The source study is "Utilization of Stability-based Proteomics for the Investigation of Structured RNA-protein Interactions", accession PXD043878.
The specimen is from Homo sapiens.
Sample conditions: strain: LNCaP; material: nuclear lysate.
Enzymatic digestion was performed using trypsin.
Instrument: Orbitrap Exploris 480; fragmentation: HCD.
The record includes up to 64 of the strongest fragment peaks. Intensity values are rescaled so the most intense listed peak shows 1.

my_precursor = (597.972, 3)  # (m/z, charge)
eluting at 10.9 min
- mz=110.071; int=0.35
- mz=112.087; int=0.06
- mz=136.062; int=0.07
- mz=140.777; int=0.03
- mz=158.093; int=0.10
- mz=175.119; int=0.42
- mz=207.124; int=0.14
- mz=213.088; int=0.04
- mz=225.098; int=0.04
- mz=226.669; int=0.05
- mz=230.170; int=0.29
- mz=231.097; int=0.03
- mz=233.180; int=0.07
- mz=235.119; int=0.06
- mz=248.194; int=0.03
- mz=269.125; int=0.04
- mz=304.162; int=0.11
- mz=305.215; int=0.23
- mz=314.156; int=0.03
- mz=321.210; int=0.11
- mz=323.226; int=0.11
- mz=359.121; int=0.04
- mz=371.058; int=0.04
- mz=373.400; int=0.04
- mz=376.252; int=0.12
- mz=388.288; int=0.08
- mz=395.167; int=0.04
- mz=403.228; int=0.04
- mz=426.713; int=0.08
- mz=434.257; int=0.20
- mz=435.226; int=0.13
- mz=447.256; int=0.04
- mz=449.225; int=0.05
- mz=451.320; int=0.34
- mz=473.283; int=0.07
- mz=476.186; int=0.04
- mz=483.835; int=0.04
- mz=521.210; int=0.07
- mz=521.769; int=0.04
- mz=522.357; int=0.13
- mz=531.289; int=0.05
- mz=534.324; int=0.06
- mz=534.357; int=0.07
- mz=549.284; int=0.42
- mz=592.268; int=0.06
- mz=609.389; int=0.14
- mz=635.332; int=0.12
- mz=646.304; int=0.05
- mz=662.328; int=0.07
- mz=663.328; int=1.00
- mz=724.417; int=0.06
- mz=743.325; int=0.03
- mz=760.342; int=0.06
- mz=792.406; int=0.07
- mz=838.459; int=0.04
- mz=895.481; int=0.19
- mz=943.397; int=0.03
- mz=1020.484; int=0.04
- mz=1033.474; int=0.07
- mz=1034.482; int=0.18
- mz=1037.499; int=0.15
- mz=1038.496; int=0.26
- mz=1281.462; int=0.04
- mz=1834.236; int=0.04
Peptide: [TMTpro]-EDNPHGNDSAK[TMTpro]
Posterior probability: 99%
Alternatives: nothing close
Calculated mass: 1790.9044 Da | Intensity explained: 50% | Source protein: X-ray repair cross-complementing protein 6 (XRCC6, P12956) | Position in protein: 172-182 | Taxon: Homo sapiens | Cleavage: one end was not made by the enzyme | Residues the ladder does not order: P4-H5
What each peak is: {"110.07": "immonium H", "207.12": "PH-CO internal", "235.12": "PH internal", "305.22": "whole tag", "434.26": "b(1)", "449.23": "b(5)(2+)", "451.32": "y(1)", "521.21": "PHGND internal", "522.36": "y(2)", "549.28": "b(2)", "592.27": "b(8)(2+)", "609.39": "y(3)", "635.33": "a(3)", "646.30": "b(3)-NH3", "663.33": "b(3)", "724.42": "y(4)", "838.46": "y(5)", "895.48": "y(6)"}